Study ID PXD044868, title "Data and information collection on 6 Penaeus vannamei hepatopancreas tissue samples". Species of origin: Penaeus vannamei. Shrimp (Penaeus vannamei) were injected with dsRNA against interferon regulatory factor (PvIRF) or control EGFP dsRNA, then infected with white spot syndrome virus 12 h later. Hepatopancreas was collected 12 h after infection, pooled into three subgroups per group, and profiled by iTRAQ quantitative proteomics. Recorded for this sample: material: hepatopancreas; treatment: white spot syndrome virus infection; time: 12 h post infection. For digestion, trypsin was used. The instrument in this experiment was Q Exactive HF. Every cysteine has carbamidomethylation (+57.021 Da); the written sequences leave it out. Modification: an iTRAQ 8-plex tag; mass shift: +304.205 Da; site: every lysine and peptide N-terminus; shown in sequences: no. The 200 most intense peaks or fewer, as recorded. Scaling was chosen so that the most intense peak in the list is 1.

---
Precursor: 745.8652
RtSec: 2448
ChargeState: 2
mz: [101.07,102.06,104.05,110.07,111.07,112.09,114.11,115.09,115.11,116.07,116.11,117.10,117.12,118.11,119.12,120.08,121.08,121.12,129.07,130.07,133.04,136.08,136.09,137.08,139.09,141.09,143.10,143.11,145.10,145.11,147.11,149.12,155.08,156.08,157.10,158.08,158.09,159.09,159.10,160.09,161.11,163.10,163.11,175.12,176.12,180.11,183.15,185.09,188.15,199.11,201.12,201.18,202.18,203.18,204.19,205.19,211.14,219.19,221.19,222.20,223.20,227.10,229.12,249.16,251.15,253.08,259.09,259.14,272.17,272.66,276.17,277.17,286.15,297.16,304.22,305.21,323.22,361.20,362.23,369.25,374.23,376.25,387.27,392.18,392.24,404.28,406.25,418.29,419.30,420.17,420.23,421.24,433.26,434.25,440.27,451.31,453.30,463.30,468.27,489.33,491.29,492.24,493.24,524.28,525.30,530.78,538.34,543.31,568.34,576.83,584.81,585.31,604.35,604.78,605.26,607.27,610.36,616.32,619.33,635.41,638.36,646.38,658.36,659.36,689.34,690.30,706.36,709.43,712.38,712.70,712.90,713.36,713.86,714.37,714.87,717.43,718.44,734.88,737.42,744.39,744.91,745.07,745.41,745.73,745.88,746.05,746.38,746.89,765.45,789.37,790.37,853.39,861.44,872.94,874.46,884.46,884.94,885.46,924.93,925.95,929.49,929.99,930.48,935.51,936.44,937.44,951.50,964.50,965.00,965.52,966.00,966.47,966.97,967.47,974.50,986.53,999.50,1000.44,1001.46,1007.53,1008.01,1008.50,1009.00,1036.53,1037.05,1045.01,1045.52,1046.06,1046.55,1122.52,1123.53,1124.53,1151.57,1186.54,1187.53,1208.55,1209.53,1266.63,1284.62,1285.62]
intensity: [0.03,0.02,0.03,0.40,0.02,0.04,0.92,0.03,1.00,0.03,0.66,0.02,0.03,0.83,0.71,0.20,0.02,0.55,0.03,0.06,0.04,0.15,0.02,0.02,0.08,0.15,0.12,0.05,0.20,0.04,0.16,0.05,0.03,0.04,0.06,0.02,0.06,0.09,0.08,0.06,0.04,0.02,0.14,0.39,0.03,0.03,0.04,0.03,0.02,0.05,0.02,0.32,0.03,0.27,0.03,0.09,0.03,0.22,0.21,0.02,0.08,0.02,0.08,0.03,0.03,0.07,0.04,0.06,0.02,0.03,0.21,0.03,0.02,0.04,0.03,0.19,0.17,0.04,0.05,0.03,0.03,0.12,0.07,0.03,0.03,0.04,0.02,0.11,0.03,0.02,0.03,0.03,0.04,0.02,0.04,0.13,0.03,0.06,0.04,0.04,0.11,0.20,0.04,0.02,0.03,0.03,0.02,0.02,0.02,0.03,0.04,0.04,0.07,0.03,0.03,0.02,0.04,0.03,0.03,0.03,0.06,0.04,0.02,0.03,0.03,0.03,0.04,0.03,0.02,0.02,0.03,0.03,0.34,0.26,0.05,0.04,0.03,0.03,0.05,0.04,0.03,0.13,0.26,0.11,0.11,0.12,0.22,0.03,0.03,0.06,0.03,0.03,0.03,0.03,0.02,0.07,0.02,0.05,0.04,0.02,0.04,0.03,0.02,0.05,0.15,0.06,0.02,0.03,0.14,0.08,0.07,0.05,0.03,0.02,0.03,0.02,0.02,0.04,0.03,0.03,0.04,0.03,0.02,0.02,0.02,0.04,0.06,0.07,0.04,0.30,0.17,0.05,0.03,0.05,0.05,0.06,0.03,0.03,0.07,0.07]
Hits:
1. WFVM(ox)DSETR (prob. 99%)
Monoisotopic mass: 1489.7178 Da
Precursor error: -1.3 ppm
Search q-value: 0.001
From protein: Echinoderm microtubule-associated protein-like 1 (C7M84_007343, A0A3R7QC40)
Residues: 677-685
Organism: Penaeus vannamei
Peak labels: y1 (175.12); y2 (276.17); y4 (492.24); y5 (607.27); y8 (1000.44); b1 (491.29); b2 (638.36); b4 (884.46); y1-NH3 (158.09); y2-NH3 (259.14); y6-CH4SO (690.30); y7-CH4SO (789.37); y8-CH4SO (936.44); b7-CH4SO (1151.57); a1 (463.30); a3 (709.43); parent-CH4SO++ (713.86); immonium E (102.06); immonium M (104.05); immonium R-NH3 (112.09); immonium W (159.09); reporter (114.11); reporter (115.11); reporter (116.11); reporter (117.10); reporter (117.12); reporter (118.11); reporter (119.12); reporter (121.12); y1 isotope (176.12); y2 isotope (277.17); y4 isotope (493.24); parent-CH4SO++ isotope (714.37); parent-CH4SO++ 2nd isotope (714.87); y7-CH4SO isotope (790.37); b4 isotope (885.46); y8-CH4SO isotope (937.44)